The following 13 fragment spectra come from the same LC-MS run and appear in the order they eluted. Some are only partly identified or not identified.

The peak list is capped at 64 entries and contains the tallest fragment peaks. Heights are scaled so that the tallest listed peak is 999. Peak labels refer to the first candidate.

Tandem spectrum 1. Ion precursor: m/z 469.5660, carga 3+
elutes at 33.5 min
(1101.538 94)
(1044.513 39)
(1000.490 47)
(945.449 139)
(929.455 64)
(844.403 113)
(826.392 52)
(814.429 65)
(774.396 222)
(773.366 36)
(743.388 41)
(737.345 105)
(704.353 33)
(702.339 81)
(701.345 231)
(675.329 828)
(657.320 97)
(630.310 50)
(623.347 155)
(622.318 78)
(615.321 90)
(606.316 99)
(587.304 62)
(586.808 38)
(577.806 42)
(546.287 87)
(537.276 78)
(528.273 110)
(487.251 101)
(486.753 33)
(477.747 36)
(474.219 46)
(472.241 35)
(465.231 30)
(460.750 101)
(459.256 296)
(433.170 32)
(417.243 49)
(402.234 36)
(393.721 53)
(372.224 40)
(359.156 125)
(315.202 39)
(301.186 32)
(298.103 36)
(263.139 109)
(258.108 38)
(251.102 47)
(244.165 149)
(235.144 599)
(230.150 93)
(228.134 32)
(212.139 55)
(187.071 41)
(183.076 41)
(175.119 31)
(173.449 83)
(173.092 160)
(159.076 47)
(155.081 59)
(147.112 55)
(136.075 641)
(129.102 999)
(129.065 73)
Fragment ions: no ion series assigned
Matches: no confident match
Some peaks fit a peptide that may have been co-isolated: EADYGSAPK, 2+, precursor 469.22. Ions: 147.112: y1 | 244.165: y2 | 315.202: y3 | 402.234: y4 | 459.256: y5 | 622.318: y6 | 737.345: y7

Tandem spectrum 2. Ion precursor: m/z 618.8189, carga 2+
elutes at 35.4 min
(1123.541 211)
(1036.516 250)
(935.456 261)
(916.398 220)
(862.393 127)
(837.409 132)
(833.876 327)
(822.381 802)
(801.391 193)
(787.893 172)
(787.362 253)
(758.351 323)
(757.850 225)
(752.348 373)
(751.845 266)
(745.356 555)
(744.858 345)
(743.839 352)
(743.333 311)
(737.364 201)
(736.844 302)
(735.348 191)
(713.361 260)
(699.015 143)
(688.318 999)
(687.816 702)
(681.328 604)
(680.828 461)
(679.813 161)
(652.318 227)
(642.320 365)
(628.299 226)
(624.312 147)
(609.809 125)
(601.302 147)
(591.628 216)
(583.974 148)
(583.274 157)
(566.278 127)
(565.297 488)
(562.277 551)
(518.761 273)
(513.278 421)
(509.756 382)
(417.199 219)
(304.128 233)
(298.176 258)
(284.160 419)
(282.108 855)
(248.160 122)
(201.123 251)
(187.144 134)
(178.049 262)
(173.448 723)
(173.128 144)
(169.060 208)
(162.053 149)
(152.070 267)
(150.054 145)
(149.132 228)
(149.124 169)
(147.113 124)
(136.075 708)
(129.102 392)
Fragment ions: 822.381: y7 | 562.277: y10^2+ | 284.160: b3-H2O | 129.102: y1-H2O | 509.756: y9-H2O^2+ | 518.761: y9^2+ | 935.456: y8 | 201.123: b2 | 1036.516: y9 | 417.199: TLSD internal | 1123.541: y10 | 735.348: y6 | 173.128: a2 | 609.809: precursor-H2O^2+ | 147.113: y1
Matches:
1. ISTLSDEEKSK [good, 95%]

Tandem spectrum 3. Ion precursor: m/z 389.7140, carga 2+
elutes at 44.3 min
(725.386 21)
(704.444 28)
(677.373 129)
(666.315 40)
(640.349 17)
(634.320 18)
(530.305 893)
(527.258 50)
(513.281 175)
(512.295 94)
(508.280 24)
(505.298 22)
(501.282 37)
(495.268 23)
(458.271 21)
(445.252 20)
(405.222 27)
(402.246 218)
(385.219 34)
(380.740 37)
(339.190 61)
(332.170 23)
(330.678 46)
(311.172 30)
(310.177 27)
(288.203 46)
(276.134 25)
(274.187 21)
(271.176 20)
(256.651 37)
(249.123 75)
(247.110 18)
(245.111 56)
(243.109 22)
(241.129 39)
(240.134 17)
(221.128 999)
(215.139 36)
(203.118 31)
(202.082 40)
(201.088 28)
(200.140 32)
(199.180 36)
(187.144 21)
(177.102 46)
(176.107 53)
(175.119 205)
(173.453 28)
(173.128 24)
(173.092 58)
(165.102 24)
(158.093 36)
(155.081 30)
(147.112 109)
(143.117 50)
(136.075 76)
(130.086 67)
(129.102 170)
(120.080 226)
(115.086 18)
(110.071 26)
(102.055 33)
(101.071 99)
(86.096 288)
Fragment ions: no ion series assigned
Matches: no confident match

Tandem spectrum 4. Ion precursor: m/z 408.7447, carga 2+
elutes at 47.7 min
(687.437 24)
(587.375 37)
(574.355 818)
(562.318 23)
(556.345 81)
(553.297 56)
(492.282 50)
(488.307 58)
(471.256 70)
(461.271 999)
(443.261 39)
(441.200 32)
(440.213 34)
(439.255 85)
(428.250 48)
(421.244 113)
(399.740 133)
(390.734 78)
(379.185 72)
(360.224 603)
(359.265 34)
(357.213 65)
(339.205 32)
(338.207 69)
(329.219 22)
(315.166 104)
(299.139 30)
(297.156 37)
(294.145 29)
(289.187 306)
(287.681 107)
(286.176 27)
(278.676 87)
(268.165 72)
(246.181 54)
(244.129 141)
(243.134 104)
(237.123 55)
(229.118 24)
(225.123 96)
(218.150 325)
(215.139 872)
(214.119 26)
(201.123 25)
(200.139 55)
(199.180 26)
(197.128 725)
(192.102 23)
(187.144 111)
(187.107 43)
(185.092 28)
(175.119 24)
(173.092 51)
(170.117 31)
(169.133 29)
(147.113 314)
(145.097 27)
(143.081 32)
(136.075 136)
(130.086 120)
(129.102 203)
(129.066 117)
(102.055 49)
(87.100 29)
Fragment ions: 461.271: y5 | 215.139: a2 | 574.355: y6 | 360.224: y4 | 218.150: y2 | 147.113: y1 | 289.187: y3 | 129.102: y1-H2O | 244.129: TAA internal | 399.740: precursor-H2O^2+ | 130.086: y1-NH3 | 287.681: y6^2+ | 243.134: b2 | 315.166: TAAA internal | 225.123: b2-H2O | 278.676: y6-H2O^2+ | 439.255: b4-H2O | 556.345: y6-H2O | 268.165: LTA-H2O internal | 338.207: b3-H2O | 357.213: LTAA internal | 200.139: y2-H2O | 173.092: TA internal | 102.055: a1 | 443.261: y5-H2O | 143.081: AA internal | 145.097: TA-CO internal | 286.176: LTA internal | 214.119: AAA internal | 201.123: y2-NH3 | 687.437: y7
Matches:
1. EILTAAAK [firm, 98%]

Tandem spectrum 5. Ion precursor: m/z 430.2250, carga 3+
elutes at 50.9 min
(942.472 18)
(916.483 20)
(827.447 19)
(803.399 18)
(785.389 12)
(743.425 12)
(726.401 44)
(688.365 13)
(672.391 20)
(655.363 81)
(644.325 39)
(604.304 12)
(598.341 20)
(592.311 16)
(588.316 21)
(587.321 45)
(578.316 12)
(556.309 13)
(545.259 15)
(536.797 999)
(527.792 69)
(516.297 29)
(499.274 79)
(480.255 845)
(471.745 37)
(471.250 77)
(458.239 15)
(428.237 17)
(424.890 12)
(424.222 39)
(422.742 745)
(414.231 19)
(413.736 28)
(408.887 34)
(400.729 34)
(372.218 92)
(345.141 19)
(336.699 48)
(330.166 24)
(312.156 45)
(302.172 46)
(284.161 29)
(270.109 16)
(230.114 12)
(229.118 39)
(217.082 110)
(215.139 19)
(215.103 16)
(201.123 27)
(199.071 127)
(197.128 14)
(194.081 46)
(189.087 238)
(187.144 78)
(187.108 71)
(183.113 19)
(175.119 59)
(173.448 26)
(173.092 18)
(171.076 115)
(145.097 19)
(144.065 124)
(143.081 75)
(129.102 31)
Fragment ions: no ion series assigned
Matches: unknown

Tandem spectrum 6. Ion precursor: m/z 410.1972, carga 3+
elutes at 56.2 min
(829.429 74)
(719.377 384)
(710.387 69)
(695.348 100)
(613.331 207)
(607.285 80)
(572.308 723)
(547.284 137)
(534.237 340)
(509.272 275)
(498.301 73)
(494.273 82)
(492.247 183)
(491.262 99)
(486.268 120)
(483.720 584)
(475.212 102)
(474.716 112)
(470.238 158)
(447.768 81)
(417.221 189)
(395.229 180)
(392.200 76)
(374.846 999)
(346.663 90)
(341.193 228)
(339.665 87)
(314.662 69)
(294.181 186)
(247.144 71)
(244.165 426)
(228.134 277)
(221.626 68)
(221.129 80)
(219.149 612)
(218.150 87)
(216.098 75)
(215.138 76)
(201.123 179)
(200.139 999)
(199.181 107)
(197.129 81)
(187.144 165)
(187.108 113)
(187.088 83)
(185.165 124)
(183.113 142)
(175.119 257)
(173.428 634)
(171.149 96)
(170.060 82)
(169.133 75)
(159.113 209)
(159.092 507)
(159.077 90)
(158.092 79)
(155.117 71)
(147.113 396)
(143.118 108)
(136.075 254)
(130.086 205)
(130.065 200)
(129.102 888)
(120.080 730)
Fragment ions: 129.102: y1-H2O | 120.080: F immonium | 159.092: W immonium | 147.113: y1 | 534.237: b4 | 509.272: y4 | 341.193: b3-CH4SO | 130.086: y1-NH3 | 294.181: y2 | 492.247: y4-NH3 | 395.229: y3 | 470.238: b4-CH4SO | 695.348: y5 | 491.262: y4-H2O | 339.665: y5-NH3^2+
Matches:
1. M(ox)RTEWNTFK [good, 90%]

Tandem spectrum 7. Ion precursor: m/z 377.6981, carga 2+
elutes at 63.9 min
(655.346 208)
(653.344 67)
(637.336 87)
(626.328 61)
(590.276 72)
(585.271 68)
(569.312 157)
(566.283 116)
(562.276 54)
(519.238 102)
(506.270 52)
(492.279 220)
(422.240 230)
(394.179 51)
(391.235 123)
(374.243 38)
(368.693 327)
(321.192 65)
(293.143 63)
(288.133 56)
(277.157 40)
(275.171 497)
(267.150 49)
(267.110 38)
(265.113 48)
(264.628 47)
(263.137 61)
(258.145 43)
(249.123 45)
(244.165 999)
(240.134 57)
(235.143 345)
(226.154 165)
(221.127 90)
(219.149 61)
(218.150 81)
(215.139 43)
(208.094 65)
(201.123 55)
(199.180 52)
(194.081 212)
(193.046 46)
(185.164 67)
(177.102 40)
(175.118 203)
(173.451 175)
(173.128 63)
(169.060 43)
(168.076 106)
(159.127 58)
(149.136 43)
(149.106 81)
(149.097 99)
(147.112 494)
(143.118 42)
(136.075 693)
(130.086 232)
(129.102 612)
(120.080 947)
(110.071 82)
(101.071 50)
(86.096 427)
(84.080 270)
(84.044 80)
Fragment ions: 120.080: F immonium | 129.102: y1-H2O | 275.171: y3 | 147.112: y1 | 368.693: precursor-H2O^2+ | 84.080: K-NH3 immonium | 130.086: y1-NH3 | 422.240: y4 | 569.312: y5 | 168.076: b2-H2O | 519.238: b5-H2O | 218.150: y2 | 84.044: Q-NH3 immonium | 590.276: b6-H2O | 626.328: y6 | 201.123: y2-NH3 | 101.071: a1 | 169.060: b2-NH3 | 258.145: y3-NH3
Matches:
1. QGFFGAK [firm, 98%]

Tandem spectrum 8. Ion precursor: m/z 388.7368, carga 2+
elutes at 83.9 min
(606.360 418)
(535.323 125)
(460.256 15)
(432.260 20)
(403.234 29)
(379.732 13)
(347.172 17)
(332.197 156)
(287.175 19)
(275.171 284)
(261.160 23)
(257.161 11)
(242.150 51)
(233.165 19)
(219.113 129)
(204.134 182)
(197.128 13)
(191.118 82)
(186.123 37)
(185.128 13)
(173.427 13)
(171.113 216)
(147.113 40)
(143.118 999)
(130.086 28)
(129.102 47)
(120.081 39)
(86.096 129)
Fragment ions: 143.118: a2 | 606.360: y6 | 275.171: y3 | 171.113: b2 | 204.134: y2 | 332.197: IAF internal | 86.096: L/I immonium | 219.113: AF internal | 535.323: y5 | 191.118: AF-CO internal | 242.150: b3 | 129.102: y1-H2O | 147.113: y1 | 120.081: F immonium | 186.123: y2-H2O | 403.234: AFLA internal | 130.086: y1-NH3 | 261.160: FL internal | 233.165: FL-CO internal | 379.732: precursor-H2O^2+ | 185.128: IA internal | 257.161: y3-H2O
Matches:
1. GIAFLAGK [fair, 80%]

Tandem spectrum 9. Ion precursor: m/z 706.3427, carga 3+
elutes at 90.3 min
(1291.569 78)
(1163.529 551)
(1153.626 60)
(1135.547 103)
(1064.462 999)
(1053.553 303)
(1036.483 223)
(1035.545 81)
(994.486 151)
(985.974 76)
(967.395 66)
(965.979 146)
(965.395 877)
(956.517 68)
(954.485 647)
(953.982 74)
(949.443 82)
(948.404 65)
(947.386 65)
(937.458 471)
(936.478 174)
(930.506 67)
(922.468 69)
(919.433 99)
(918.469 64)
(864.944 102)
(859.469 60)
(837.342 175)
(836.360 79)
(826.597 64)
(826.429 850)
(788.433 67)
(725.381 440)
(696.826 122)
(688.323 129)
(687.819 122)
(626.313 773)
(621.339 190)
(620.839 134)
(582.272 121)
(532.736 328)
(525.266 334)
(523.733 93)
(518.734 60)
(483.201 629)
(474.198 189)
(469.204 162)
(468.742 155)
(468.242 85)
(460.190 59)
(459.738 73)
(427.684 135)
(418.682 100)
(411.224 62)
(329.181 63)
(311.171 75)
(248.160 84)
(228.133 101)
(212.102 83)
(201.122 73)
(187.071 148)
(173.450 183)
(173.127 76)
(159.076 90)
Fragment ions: no ion series assigned
Matches: unassigned

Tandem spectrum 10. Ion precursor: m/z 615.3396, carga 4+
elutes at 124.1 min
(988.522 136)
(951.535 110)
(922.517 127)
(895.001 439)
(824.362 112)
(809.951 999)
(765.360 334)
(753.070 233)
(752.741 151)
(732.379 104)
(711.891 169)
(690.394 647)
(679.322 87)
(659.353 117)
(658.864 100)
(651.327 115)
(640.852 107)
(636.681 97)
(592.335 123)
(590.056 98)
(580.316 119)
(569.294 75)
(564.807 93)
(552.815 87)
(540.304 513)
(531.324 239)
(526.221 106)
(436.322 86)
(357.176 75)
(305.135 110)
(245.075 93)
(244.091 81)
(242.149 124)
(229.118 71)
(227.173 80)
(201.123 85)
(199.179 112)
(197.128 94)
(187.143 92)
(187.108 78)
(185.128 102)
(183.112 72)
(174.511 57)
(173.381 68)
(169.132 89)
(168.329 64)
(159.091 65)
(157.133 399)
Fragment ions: 809.951: y14^2+ | 540.304: y14^3+ | 895.001: y16^2+ | 157.133: a2 | 531.324: y5 | 711.891: y12^2+ | 922.517: y8 | 242.149: LQ internal | 185.128: b2 | 197.128: PV internal | 245.075: DE internal | 169.132: PV-CO internal | 244.091: QD internal | 187.108: VS internal | 569.294: PVDEK internal | 357.176: LQD internal
Matches:
1. ALQDELGLPVDEKKFMIGIVSR [good, 90%]

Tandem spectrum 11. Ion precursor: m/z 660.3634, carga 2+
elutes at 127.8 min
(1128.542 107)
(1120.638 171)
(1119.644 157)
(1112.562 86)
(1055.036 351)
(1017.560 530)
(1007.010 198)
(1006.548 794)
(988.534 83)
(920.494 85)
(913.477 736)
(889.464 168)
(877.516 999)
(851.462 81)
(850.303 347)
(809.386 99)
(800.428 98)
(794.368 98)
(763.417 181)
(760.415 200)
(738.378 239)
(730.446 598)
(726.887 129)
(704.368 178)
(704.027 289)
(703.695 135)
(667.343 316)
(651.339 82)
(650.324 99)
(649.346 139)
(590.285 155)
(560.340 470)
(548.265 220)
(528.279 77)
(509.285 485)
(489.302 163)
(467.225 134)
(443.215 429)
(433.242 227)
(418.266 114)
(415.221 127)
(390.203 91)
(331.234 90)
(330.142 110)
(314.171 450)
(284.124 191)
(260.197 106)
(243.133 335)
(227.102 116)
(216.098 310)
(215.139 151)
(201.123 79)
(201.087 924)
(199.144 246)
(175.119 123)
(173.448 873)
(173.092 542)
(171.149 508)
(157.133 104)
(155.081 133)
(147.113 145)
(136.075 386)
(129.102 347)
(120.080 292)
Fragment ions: 877.516: y8 | 201.087: b2 | 1006.548: y9 | 173.092: a2 | 314.171: b3 | 443.215: b4 | 129.102: y1-H2O | 120.080: F immonium | 284.124: EPG internal | 1120.638: y10 isotope | 1119.644: y10 | 147.113: y1 | 415.221: a4 | 988.534: y9-H2O
Matches:
1. EALEPGIKFTSK [tentative, 50%]

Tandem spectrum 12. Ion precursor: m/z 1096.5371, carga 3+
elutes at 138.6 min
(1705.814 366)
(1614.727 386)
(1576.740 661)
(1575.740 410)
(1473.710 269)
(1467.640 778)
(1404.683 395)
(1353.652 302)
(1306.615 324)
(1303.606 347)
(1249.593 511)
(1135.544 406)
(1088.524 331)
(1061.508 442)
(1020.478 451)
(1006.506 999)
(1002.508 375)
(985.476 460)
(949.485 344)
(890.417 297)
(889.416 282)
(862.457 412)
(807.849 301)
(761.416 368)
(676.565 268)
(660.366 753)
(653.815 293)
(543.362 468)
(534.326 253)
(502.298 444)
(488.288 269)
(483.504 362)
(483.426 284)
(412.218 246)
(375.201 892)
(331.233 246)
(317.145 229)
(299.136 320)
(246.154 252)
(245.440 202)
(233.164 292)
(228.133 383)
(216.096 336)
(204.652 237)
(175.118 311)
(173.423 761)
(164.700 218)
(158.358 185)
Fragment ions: no ion series assigned
Matches: no peptide assigned

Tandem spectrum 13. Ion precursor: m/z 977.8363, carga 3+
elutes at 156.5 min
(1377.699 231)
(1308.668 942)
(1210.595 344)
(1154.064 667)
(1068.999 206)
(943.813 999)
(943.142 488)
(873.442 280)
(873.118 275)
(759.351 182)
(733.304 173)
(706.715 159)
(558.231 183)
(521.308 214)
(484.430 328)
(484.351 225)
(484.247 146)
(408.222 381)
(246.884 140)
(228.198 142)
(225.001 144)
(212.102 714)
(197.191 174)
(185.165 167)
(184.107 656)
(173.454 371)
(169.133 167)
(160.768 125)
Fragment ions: no ion series assigned
Matches: unassigned

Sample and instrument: Anaerobic cultures treated 4 h with 50 µM urolithin M6 or DMSO; cells pelleted, PBS-washed, sonicated in Tris/NaCl lysis buffer with protease inhibitors; soluble proteins analysed by untargeted LC-MS/MS on an Orbitrap Fusion. The sample: material: cell lysate; treatment: vehicle (DMSO); time: 4 h. Digestion of the proteins employed trypsin. The mass spectrometer was Orbitrap Fusion.